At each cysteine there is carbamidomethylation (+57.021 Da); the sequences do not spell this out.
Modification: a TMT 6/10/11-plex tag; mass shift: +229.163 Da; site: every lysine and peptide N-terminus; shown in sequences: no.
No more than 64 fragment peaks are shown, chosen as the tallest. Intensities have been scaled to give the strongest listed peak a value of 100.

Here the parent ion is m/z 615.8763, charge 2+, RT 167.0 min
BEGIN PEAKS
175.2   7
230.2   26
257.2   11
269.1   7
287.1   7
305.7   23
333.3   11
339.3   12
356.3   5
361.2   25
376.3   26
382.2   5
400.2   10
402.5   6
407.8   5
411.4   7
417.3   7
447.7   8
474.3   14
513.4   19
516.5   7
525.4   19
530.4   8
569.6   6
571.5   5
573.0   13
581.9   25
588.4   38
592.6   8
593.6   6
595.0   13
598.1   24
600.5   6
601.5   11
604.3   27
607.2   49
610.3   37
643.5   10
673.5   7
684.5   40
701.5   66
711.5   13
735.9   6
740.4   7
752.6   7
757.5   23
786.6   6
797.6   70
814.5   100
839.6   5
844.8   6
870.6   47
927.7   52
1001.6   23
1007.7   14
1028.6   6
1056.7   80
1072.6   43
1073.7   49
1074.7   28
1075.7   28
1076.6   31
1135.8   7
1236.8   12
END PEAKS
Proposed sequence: MLNLLLER
Reliability: 0.99
Mods: only the fixed ones; Monoisotopic mass: 1229.7369 Da; Explained intensity: 45%; Bonds covered: 7 of 7; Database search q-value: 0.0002; From protein: M-phase inducer phosphatase 3 (CDC25C, P30307); Position in protein: 28-35; Observed mass: 1229.738 Da
Fragment annotation:
BEGIN PEAKS
175.2   7 "y1"
230.2   26 "?"
257.2   11 "?"
269.1   7 "?"
287.1   7 "y2-NH3"
305.7   23 "?"
333.3   11 "a1"
339.3   12 "?"
356.3   5 "?"
361.2   25 "b1"
376.3   26 "?"
382.2   5 "?"
400.2   10 "y3-NH3"
402.5   6 "?"
407.8   5 "?"
411.4   7 "?"
417.3   7 "y3"
447.7   8 "?"
474.3   14 "b2"
513.4   19 "y4-NH3"
516.5   7 "?"
525.4   19 "?"
530.4   8 "y4"
569.6   6 "?"
571.5   5 "b3-NH3"
573.0   13 "?"
581.9   25 "?"
588.4   38 "b3"
592.6   8 "?"
593.6   6 "?"
595.0   13 "?"
598.1   24 "?"
600.5   6 "?"
601.5   11 "?"
604.3   27 "?"
607.2   49 "prec-H2O^2"
610.3   37 "?"
643.5   10 "y5"
673.5   7 "a4"
684.5   40 "?"
701.5   66 "b4"
711.5   13 "?"
735.9   6 "?"
740.4   7 "y6-NH3"
752.6   7 "?"
757.5   23 "y6"
786.6   6 "a5"
797.6   70 "?"
814.5   100 "b5"
839.6   5 "?"
844.8   6 "?"
870.6   47 "y7"
927.7   52 "b6"
1001.6   23 "?"
1007.7   14 "?"
1028.6   6 "a7"
1056.7   80 "b7"
1072.6   43 "?"
1073.7   49 "?"
1074.7   28 "?"
1075.7   28 "?"
1076.6   31 "?"
1135.8   7 "?"
1236.8   12 "?"
END PEAKS

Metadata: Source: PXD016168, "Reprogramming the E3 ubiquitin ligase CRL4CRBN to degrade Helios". The sample is from Homo sapiens. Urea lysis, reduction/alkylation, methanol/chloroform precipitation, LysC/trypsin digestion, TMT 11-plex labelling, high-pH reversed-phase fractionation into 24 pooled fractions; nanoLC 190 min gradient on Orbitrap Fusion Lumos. The sample: run type: fraction series; strain: Jurkat; material: cells; health: T-cell acute lymphoblastic leukemia cell line; time: 4 hours; tmt channels: vehicle (DMSO) x3, ALV1 1 µM, ALV2 1 µM; fraction: 9. For digestion, trypsin was used. Note that the data were acquired on Orbitrap Fusion Lumos with CID fragmentation. Fragment m/z values are accurate only to about 0.5.